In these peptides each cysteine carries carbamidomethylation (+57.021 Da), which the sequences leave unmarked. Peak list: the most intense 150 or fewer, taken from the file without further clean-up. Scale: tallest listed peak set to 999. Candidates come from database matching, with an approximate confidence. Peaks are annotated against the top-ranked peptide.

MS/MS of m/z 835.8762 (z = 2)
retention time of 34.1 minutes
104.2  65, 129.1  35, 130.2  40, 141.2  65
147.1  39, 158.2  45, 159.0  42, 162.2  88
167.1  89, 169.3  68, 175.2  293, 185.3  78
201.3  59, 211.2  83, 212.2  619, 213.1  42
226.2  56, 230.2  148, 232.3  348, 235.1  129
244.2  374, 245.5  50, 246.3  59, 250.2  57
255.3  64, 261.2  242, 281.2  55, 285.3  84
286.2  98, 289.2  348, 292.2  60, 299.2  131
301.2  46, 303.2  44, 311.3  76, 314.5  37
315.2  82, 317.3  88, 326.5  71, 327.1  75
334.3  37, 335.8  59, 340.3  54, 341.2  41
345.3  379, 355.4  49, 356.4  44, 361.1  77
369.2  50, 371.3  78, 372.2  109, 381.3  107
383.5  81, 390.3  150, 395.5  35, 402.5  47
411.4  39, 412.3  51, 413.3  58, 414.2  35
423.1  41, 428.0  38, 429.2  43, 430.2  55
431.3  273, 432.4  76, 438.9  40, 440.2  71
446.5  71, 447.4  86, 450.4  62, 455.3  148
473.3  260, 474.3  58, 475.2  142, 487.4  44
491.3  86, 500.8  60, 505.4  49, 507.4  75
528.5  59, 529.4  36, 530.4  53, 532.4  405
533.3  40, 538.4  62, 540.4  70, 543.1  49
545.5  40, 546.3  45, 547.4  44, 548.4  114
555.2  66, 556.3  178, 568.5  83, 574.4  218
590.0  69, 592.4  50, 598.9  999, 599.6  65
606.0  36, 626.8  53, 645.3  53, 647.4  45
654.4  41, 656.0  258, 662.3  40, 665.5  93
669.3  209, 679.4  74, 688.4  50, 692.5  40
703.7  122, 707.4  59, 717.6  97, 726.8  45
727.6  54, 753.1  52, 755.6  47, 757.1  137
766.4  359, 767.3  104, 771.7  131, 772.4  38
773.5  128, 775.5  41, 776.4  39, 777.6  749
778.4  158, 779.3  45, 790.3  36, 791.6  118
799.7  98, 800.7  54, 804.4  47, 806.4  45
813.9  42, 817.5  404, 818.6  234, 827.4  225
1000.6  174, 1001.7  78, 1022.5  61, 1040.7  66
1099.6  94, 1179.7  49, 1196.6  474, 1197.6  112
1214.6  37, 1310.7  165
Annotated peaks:
- y1 +R, 175.2
- y2 +G, 232.3
- y6, 532.4
- y7 +H, 669.3
- y8 +P, 766.4
- y10 +D[Dehydrated]H, 1000.6
- y11 +V, 1099.6
- y12 +P, 1196.6
- y15^2 +AMN, 757.1
- b3 +GTA, 230.2
- y1-NH3, 158.2
- b2-H2O, 141.2
- b3-H2O, 212.2
- b6-NH3, 555.2
- b7-NH3, 654.4
- b5 or y5, 475.2
- y12^2 or b12^2, 598.9
- y13^2 or b14^2, 656.0
- y13 or b14, 1310.7
- imm M, 104.2
- y6+i, 533.3
- y8+i, 767.3
- y10+i, 1001.7
- y12+i, 1197.6
Suggested sequence: GTAMNPVD[Dehydrated]HPHGGGEGR
Confidence: good
Elemental formula: C68H103N25O23S
Calculated mass: 1669.7379 Da
Mass error: -0.1 ppm
Cleavages seen: 10 of 16
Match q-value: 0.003
Order not fixed by the main ion series: G1-T2, M4-N5, D8-H9, G12-E15

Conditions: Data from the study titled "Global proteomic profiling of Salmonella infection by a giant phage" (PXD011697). The sample: organism: Salmonella enterica serovar Typhimurium; material: cells; medium: M9CA medium with glucose. The proteins were cleaved with trypsin. The spectra were recorded on Orbitrap Fusion Lumos. MS2 resolution: low (0.5 m/z tolerance).